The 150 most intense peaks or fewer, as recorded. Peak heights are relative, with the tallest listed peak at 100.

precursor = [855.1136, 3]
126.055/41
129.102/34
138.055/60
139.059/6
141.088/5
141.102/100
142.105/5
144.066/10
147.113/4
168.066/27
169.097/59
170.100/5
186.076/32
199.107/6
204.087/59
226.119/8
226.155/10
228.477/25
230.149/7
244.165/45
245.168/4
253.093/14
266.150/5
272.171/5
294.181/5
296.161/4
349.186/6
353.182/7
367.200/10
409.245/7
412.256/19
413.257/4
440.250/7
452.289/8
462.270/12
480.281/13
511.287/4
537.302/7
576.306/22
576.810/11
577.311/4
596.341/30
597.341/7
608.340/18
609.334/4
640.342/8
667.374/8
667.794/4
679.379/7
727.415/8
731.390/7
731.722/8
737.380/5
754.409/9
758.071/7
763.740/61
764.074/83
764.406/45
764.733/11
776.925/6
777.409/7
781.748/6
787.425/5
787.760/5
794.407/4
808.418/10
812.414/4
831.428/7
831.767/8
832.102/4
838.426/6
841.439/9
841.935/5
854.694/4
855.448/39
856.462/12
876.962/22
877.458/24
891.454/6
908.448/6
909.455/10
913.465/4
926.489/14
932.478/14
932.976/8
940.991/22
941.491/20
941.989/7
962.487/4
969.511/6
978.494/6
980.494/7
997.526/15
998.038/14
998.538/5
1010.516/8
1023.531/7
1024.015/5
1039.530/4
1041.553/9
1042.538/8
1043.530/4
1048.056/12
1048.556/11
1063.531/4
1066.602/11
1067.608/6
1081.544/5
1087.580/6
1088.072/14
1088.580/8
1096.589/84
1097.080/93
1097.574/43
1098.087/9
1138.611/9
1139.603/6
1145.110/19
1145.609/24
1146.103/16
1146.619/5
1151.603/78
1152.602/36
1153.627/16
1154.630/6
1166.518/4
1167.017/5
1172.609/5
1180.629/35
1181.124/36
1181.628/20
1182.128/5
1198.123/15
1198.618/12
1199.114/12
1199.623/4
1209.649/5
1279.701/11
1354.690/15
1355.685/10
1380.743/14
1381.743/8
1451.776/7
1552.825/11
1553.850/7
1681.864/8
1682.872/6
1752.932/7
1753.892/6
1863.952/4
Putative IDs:
- APPTLQAETATKPQATSAPSPAPK + O-linked sugar of composition HexNAc1 (+203.079 Da) (site open) (prob. 90%)
Peak annotations: y1 147.113, y2 244.165, y4 412.256, y6 596.341, y7 667.374, y8 754.409, y10 926.489, y12 1151.603, y12(2+) 576.306, y13 1279.701, y13(2+) 640.342, y14 1380.743, y15 1451.776, y16 1552.825, y16(2+) 776.925, y17 1681.864, y17(2+) 841.439, y18 1752.932, y18(2+) 876.962, y19(2+) 940.991, y20(2+) 997.526, y21(2+) 1048.056, y22(2+) 1096.589, y22(3+) 731.390, y23(2+) 1145.110, y23(3+) 763.740, b2 169.097, b3 266.150, b4 367.200, b5 480.281, b6 608.340, b7 679.379, b8 808.418, b9 909.455, b10 980.494, b11 1081.544, b12 1209.649, b21(2+) 1023.531, y1-H2O 129.102, y2-H2O 226.155, y8-NH3 737.380, y9-NH3 838.426, y19-NH3(2+) 932.478, y21-NH3(2+) 1039.530, y22-H2O(2+) 1087.580, y22-NH3(2+) 1088.072, b4-H2O 349.186, b5-H2O 462.270, b9-H2O 891.454, b10-H2O 962.487, b11-H2O 1063.531, a2 141.102, a5 452.289, HexNAc fragment 138.055, HexNAc fragment 144.066, HexNAc-2H2O 168.066, HexNAc-H2O 186.076, HexNAc 204.087, Y0(3+) 787.425, Y0(2+) 1180.629, internal-PT 199.107, internal-PQ 226.119, internal-TK 230.149, internal-PPT 296.161, internal-APSP 353.182, internal-PPTL 409.245, internal-PTLQ 440.250, internal-PTLQA 511.287, internal-PPTLQ 537.302, HexNAc fragment+i 139.059, a2+i 142.105, b2+i 170.100, y2+i 245.168, y4+i 413.257, y12(2+)+i 576.810, y12(2+)+2i 577.311, y6+i 597.341, y22(3+)+i 731.722, y23(3+)+i 764.074, y23(3+)+2i 764.406, Y0(3+)+i 787.760, y17(2+)+i 841.935, y18(2+)+i 877.458, y19-NH3(2+)+i 932.976, y19(2+)+i 941.491, y19(2+)+2i 941.989, y21(2+)+i 1048.556, y22-NH3(2+)+i 1088.580, y23(2+)+i 1145.609, y23(2+)+2i 1146.103, y12+i 1152.602, Y0(2+)+i 1181.124, Y0(2+)+2i 1181.628, Y0(2+)+3i 1182.128, y14+i 1381.743, y17+i 1682.872

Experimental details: Organism(s): Homo sapiens. Conditions of this sample: strain: HEK-293T; material: nuclear extract; extract: mNeonGreen-Trap immunoprecipitation. Proteins were cut into peptides with trypsin. Recorded with HCD fragmentation (instrument: Orbitrap Exploris 480).